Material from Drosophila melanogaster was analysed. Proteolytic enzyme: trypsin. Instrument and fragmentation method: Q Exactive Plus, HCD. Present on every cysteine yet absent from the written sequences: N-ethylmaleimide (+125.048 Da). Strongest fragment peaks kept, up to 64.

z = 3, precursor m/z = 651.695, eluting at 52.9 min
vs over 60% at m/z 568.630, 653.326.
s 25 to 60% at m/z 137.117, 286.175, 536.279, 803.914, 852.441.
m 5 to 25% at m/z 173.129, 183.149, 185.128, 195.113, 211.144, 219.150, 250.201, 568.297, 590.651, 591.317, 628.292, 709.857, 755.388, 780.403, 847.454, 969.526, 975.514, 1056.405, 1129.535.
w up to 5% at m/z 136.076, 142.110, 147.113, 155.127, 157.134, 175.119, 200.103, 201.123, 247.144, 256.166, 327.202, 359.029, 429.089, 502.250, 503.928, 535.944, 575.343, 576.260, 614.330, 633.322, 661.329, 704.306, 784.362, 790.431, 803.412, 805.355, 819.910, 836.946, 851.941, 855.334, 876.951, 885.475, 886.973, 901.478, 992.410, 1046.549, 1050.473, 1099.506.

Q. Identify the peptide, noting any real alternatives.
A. {"K(+8.01)IPPPFK(+8.01)PQVTSDTDTR(+10.01)": 0.99}

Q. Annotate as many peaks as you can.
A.
y15^3+	568.630
y15^2+	852.441
y2	286.175
y14^3+	536.279
y14^2+	803.914
y13^2+	755.388
y10	1129.535
y1	185.128
b2	250.201
int. PQVTSD	628.292
y7	805.355
int. PPPFK(+8.01)	575.343
y11^2+	633.322
y6	704.306
y4	502.250